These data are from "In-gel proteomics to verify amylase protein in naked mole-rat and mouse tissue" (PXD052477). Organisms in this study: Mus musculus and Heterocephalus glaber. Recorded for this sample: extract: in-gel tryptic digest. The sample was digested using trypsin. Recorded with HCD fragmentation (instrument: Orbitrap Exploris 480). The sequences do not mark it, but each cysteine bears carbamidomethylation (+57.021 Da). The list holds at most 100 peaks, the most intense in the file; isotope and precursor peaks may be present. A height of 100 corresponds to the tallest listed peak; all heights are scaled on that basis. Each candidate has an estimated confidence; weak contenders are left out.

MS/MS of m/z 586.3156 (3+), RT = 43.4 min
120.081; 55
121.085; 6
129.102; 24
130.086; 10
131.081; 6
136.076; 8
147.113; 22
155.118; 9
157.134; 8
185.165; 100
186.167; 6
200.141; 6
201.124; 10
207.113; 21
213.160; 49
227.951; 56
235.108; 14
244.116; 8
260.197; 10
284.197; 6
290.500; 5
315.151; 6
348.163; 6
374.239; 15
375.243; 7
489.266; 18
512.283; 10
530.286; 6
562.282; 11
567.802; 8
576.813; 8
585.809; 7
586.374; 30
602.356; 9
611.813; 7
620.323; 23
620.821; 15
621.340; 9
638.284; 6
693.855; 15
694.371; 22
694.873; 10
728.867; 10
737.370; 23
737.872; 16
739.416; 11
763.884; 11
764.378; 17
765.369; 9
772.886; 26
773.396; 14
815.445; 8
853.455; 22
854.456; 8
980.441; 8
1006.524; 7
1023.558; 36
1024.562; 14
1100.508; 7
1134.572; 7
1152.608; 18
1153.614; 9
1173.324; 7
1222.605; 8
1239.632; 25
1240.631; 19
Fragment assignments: 147.11 (y1) | 260.20 (y2) | 374.24 (y3) | 489.27 (y4) | 602.36 (y5) | 739.42 (y6) | 853.46 (y7) | 1023.56 (y9) | 512.28 (y9²⁺) | 1152.61 (y10) | 576.81 (y10²⁺) | 1239.63 (y11) | 620.32 (y11²⁺) | 693.86 (y12²⁺) | 737.37 (y13²⁺) | 772.89 (y14²⁺) | 213.16 (b2) | 284.20 (b3) | 129.10 (y1-H2O) | 130.09 (y1-NH3) | 1006.52 (y9-NH3) | 567.80 (y10-H2O²⁺) | 1222.61 (y11-NH3) | 611.81 (y11-NH3²⁺) | 728.87 (y13-NH3²⁺) | 763.88 (y14-H2O²⁺) | 764.38 (y14-NH3²⁺) | 185.17 (a2) | 207.11 (int SF-CO) | 235.11 (int SF) | 120.08 (imm(F)) | 121.09 (imm(F) 13C) | 186.17 (a2 13C) | 375.24 (y3 13C) | 620.82 (y11²⁺ 13C) | 737.87 (y13²⁺ 13C) | 854.46 (y7 13C) | 1024.56 (y9 13C) | 1153.61 (y10 13C) | 1240.63 (y11 13C)
Best candidate: VLASFSEGLNHLDNLK
Estimated probability: 0.99
Competing matches: none found
Mods: none | Formula: C78H125N21O25 | Theoretical neutral mass: 1755.9155 Da | Mass error: +5.4 ppm | Intensity explained: 72% | Bond coverage: 13 of 15 | Precursor neutral mass: 1755.925 Da | Order not fixed by the main ion series: V1-L2, G8-L9